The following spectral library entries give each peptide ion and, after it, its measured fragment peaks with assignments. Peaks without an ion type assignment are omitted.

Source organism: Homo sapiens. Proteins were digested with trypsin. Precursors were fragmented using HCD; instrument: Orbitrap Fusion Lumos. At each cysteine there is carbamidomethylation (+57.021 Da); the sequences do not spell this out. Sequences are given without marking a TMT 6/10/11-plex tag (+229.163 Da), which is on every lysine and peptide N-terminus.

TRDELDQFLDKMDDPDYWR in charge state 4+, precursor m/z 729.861
120.081 20 immonium F
136.075 17 immonium Y
159.091 17 immonium W
175.118 18 y1
230.170 34 whole tag
301.677 20 b3 2+
366.199 18 b4 2+
480.254 87 b6 2+
524.262 44 y3
544.283 16 b7 2+
617.816 13 b8 2+
689.364 13 b13 3+
689.695 30 b13 3+ isotope
727.704 32 b14 3+
728.037 80 b14 3+ isotope
731.874 18 b10 2+
732.378 20 b10 2+ isotope
736.343 100 y5
851.369 11 y6
Reliability: 99%

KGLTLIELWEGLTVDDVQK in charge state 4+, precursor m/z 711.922
159.092 22 immonium W
173.128 8 internal-TV-CO
201.124 4 internal-TV
230.170 10 whole tag
254.150 7 internal-GLT-H2O
272.162 3 internal-GLT
330.131 5 internal-VDD
373.151 4 internal-WEG
376.277 32 y1
429.795 5 b4 2+
486.335 17 b5 2+
487.310 10 y2-NH3
504.335 47 y2
542.879 18 b6 2+
603.403 15 y3
607.400 91 b7 2+
654.935 3 b8-H2O 2+
663.942 100 b8 2+
718.430 13 y4
756.978 24 b9 2+
815.443 3 y5-H2O
821.502 28 b10 2+
833.455 34 y5
850.012 38 b11 2+
932.522 11 y6
948.071 8 b13-H2O 2+
1033.568 8 y7
1084.749 4 b6
1213.787 9 b7
1326.869 7 b8
Reliability: 99%

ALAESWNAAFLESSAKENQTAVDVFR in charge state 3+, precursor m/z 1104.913
120.081 18 immonium F
175.119 52 y1
230.170 100 whole tag
273.210 17 a1
301.207 42 b1
414.293 34 b2
421.256 64 y3
485.329 29 b3
536.280 20 y4
614.370 42 b4
701.400 36 b5
847.457 17 y13 2+
887.486 21 b6
890.970 22 y14 2+
1049.527 20 y9
1072.567 17 b8
1098.913 28 parent-H2O 3+
1143.602 23 b9
Reliability: 99%

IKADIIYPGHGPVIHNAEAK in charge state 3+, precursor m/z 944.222
110.071 39 immonium H
230.171 83 whole tag
349.161 34 internal-PGHG
443.792 64 b4 2+
447.313 37 y2
556.877 78 b6 2+
576.356 26 y3
632.858 36 y10 2+
638.408 39 b7 2+
647.395 31 y4
761.436 55 y5
778.431 55 y13 2+
812.487 39 b11 2+
886.581 79 b4
898.492 96 y6
999.652 39 b5
1011.572 34 y7
1112.736 88 b6
1207.700 30 y9
1264.741 40 y10
1275.797 100 b7
Reliability: 99%

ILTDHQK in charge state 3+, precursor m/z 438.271
110.071 79 immonium H
230.170 84 whole tag
315.260 11 a1
321.201 8 y3 2+
343.255 24 b1
376.276 100 y1
405.243 7 b5 2+
456.340 17 b2
487.309 27 y2-NH3
504.335 51 y2
557.385 8 b3
672.413 62 b4
Reliability: 99%